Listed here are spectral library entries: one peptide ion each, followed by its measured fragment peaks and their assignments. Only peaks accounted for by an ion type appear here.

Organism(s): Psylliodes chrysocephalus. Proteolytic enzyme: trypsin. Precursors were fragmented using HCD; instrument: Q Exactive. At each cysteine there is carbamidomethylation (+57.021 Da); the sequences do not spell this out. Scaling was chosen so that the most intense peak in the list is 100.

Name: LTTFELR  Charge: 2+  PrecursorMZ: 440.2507
74.0607 ... 4% immonium T
84.0450 ... 4% immonium E-H2O
86.0969 ... 100% immonium L/I
120.0809 ... 39% immonium F
175.1199 ... 9% y(1)
187.1440 ... 16% a(2)
197.1282 ... 4% b(2)-H2O
215.1391 ... 8% b(2)
271.1762 ... 1% y(2)-NH3
288.2031 ... 6% y(2)
417.2438 ... 4% y(3)
564.3144 ... 6% y(4)
665.3625 ... 14% y(5)
Reliability: 99%

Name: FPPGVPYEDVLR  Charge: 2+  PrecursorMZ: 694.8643
120.0808 ... 29% immonium F
136.0756 ... 7% immonium Y
155.0815 ... 11% int PG
175.1187 ... 6% y(1)
197.1282 ... 2% int VP
217.1334 ... 62% a(2)
245.1282 ... 32% b(2)
252.1332 ... 2% int PPG
254.1497 ... 10% int PGV
271.1773 ... 1% y(2)-NH3
351.2019 ... 13% int PPGV
360.1907 ... 4% int VPY
387.2706 ... 9% y(3)
399.2021 ... 4% b(4)
446.2301 ... 6% y(7)^2
470.2768 ... 9% a(5)
498.2704 ... 14% b(5)
502.2978 ... 3% y(4)
572.8029 ... 12% y(10)^2
621.3292 ... 80% y(11)^2
631.3392 ... 1% y(5)
794.4076 ... 2% y(6)
891.4564 ... 61% y(7)
990.5214 ... 2% y(8)
1047.5459 ... 10% y(9)
1144.5986 ... 100% y(10)
1241.6523 ... 2% y(11)
Reliability: 99%

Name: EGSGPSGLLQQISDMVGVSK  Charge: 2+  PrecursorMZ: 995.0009
147.1127 ... 18% y(1)
157.0970 ... 6% int VG
171.1126 ... 5% int GL
201.1239 ... 7% int IS
216.1345 ... 12% y(2)-H2O
234.1449 ... 82% y(2)
242.1132 ... 12% int SGP
242.1504 ... 9% int LQ
313.1139 ... 14% b(4)-H2O
333.2128 ... 12% y(3)
355.1979 ... 9% int PSGL
370.2075 ... 6% int LQQ
390.2344 ... 100% y(4)
410.1674 ... 7% b(5)-H2O
468.2804 ... 6% int PSGLL
489.3046 ... 30% y(5)
497.1996 ... 28% b(6)-H2O
515.2114 ... 6% b(6)
554.2200 ... 36% b(7)-H2O
596.3369 ... 7% int PSGLLQ
620.3450 ... 34% y(6)
667.3045 ... 64% b(8)-H2O
685.3141 ... 25% b(8)
735.3703 ... 22% y(7)
770.4042 ... 6% a(9)
780.3904 ... 31% b(9)-H2O
798.4007 ... 15% b(9)
821.4313 ... 8% y(16)-NH3^2
822.4033 ... 83% y(8)
829.9431 ... 38% y(16)^2
858.4552 ... 26% y(17)^2
908.4384 ... 10% b(10)-H2O
926.4589 ... 12% b(10)
935.4875 ... 49% y(9)
985.9989 ... 8% precursor-H2O^2
986.5029 ... 12% precursor-H2O^2 isotope
1036.5054 ... 9% b(11)-H2O
1037.4967 ... 9% b(11)-NH3
1045.5292 ... 9% y(10)-H2O
1046.5201 ... 21% y(10)-NH3
1054.5099 ... 11% b(11)
1063.5465 ... 49% y(10)
1149.5914 ... 12% b(12)-H2O
1167.5935 ... 9% b(12)
1173.5945 ... 11% y(11)-H2O
1174.5781 ... 37% y(11)-NH3
1191.6036 ... 72% y(11)
1304.6873 ... 91% y(12)
1417.7769 ... 18% y(13)
1474.7928 ... 32% y(14)
1658.8732 ... 5% y(16)
1659.8812 ... 6% y(16) isotope
Reliability: 99%

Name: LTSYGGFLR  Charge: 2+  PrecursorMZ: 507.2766
74.0605 ... 4% immonium T
86.0969 ... 100% immonium L/I
120.0809 ... 31% immonium F
129.1120 ... 1% immonium R
136.0757 ... 17% immonium Y
158.0916 ... 2% y(1)-NH3
161.0915 ... 4% int TS-CO
171.0761 ... 3% int TS-H2O
175.1190 ... 12% y(1)
187.1440 ... 54% a(2)
189.0864 ... 3% int TS
197.1282 ... 17% b(2)-H2O
205.0963 ... 3% int GF
215.1389 ... 28% b(2)
223.1078 ... 17% int SY-CO
251.1014 ... 3% int SY
262.1179 ... 1% int GGF
271.1755 ... 1% y(2)-NH3
284.1598 ... 11% b(3)-H2O
288.2020 ... 1% y(2)
356.6909 ... 4% y(6)^2
391.2016 ... 5% y(7)-H2O^2
492.2933 ... 8% y(4)
549.3141 ... 41% y(5)
712.3792 ... 19% y(6)
781.3972 ... 2% y(7)-H2O
799.4090 ... 58% y(7)
900.4573 ... 14% y(8)
Reliability: 99%

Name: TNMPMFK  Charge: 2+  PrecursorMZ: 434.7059
70.0657 ... 38% immonium P
74.0606 ... 81% a(1)
84.0812 ... 31% immonium K-NH3
87.0556 ... 6% immonium N
104.0532 ... 17% immonium M
120.0811 ... 43% immonium F
129.1024 ... 43% y(1)-H2O
130.0864 ... 26% y(1)-NH3
147.1128 ... 50% y(1)
188.1015 ... 10% a(2)
198.0870 ... 17% b(2)-H2O
199.0717 ... 13% b(2)-NH3
216.0976 ... 100% b(2)
276.1698 ... 8% y(2)-H2O
294.1810 ... 47% y(2)
330.1126 ... 7% b(3)-NH3
360.1400 ... 6% int MPM
376.1687 ... 10% int PMF
425.2226 ... 12% y(3)
522.2748 ... 59% y(4)
653.3126 ... 17% y(5)
Reliability: 99%

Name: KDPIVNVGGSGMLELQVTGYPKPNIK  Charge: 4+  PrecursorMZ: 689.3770
200.1395 ... 13% int QV-CO
201.1236 ... 18% int VT
211.1449 ... 13% int PI
214.1186 ... 28% int VN
215.1393 ... 32% int LE-CO
226.1186 ... 15% b(2)-H2O
226.1550 ... 12% int PK
228.1339 ... 13% int QV
242.1497 ... 20% int LQ
243.1339 ... 42% int LE
244.1295 ... 58% b(2)
258.1426 ... 25% int VTG
334.1911 ... 15% b(6)^2
353.1811 ... 17% int ELQ-H2O
356.2186 ... 13% int LEL
371.1920 ... 20% int ELQ
383.7258 ... 12% b(7)^2
412.2369 ... 15% b(8)^2
424.2560 ... 15% int PIVN
454.2686 ... 47% b(4)
471.2930 ... 58% y(4)
553.3379 ... 47% b(5)
558.8240 ... 25% y(10)^2
614.3461 ... 27% y(11)-NH3^2
622.8531 ... 31% y(11)^2
650.3529 ... 41% b(6)-NH3
667.3786 ... 100% b(6)
679.3970 ... 53% y(12)^2
696.4421 ... 72% y(6)
734.9059 ... 16% y(13)-H2O^2
735.4090 ... 17% y(13)-NH3^2
743.9162 ... 61% y(13)^2
766.4442 ... 22% b(7)
800.4595 ... 70% y(14)^2
865.9788 ... 24% y(15)^2
894.4896 ... 29% y(16)^2
916.5342 ... 43% y(8)
966.5101 ... 15% y(18)^2
986.5159 ... 13% y(19)-NH3^2
995.0280 ... 49% y(19)^2
1017.5705 ... 91% y(9)
1024.5426 ... 30% b(11)
1116.6390 ... 49% y(10)
1155.5831 ... 23% b(12)
1244.7075 ... 22% y(11)
1357.7770 ... 16% y(12)
Reliability: 99%